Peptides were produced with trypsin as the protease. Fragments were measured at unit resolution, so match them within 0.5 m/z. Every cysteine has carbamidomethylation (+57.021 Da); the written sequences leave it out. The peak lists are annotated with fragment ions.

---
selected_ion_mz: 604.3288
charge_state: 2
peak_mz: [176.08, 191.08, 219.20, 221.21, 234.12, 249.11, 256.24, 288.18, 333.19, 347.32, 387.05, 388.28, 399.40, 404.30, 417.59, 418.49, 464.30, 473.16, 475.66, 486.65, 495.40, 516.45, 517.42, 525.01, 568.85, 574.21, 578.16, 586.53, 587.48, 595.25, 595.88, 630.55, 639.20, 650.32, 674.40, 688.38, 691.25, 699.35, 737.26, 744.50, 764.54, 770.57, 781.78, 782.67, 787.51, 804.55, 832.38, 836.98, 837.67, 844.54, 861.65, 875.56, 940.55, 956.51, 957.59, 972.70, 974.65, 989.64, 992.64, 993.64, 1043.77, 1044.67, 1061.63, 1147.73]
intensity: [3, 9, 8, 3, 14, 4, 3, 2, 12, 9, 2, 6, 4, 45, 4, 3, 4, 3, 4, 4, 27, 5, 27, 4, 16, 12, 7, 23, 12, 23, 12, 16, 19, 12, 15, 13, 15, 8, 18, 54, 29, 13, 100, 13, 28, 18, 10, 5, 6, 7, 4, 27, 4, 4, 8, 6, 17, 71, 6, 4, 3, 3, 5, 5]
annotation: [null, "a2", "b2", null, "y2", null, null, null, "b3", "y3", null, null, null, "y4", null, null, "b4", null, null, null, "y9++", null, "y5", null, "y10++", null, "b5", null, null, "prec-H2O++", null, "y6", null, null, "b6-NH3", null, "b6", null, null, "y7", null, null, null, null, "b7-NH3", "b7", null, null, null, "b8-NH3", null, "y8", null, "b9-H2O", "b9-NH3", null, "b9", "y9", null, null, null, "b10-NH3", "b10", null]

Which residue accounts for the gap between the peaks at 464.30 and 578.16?
The observed gap, 113.86, agrees with the residue mass of asparagine (N), 114.04.

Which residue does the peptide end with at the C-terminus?
It is lysine (K).

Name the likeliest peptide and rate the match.
AFNMNLIGLSK - 0.99

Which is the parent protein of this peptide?
D-isomer specific 2-hydroxyacid dehydrogenase family protein (NWMN_1754, A0A0H3KDL7), residues 158 to 168.